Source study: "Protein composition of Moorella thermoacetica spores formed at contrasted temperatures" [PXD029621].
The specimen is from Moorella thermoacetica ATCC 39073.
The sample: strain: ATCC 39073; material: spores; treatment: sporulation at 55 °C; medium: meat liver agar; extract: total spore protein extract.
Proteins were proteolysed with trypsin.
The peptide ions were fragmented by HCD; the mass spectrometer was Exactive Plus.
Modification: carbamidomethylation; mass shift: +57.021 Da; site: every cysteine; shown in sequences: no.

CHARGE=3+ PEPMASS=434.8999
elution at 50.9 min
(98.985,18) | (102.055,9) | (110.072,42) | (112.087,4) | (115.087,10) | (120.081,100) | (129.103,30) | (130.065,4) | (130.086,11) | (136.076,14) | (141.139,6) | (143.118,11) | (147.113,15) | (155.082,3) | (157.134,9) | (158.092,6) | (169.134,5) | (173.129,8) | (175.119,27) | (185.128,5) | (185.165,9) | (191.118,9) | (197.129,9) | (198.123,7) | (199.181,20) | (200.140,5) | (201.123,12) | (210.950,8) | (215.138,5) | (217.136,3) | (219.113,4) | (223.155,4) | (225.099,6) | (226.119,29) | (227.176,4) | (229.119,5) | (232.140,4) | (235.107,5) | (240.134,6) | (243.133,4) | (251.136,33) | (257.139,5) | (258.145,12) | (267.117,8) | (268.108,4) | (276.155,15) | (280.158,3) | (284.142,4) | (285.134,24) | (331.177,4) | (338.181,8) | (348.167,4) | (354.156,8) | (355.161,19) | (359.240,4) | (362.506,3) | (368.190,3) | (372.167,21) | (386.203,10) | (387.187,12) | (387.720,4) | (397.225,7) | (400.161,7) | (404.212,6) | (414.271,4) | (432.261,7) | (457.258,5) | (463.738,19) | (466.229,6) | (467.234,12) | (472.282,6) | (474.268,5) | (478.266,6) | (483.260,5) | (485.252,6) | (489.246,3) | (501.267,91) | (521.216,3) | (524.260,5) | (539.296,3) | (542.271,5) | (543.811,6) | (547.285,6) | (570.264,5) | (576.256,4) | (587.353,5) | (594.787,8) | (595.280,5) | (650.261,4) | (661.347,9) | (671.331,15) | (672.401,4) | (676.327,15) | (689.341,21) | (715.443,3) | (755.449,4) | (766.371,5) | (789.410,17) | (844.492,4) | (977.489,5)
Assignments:
| m/z | ion |
|---|---|
| 147.11 | y_1 +K |
| 276.16 | y_2 +E |
| 404.21 | y_3 +Q |
| 501.27 | y_4 +P |
| 251.14 | y_4++ |
| 285.13 | b_2 +FH |
| 372.17 | b_3 +S |
| 485.25 | b_4 +I |
| 689.34 | b_6 +FG |
| 129.10 | y_1-H2O |
| 130.09 | y_1-NH3 |
| 258.15 | y_2-H2O |
| 386.20 | y_3-H2O |
| 387.19 | y_3-NH3 |
| 483.26 | y_4-H2O |
| 457.26 | y_8-H2O++ |
| 354.16 | b_3-H2O |
| 671.33 | b_6-H2O |
| 257.14 | a_2 |
| 661.35 | a_6 |
| 173.13 | int SI-CO |
| 198.12 | int PQ-CO |
| 201.12 | int SI |
| 225.10 | int HS |
| 226.12 | int PQ |
| 338.18 | int HSI |
| 355.16 | int PQE |
| 102.06 | immonium E |
| 110.07 | immonium H |
| 120.08 | immonium F |
Candidate: FHSIFGLPQEK (0.98)
Modifications: none
Formula: C62H91N15O16
Calculated mass: 1301.6768 Da
Measured neutral mass: 1301.678 Da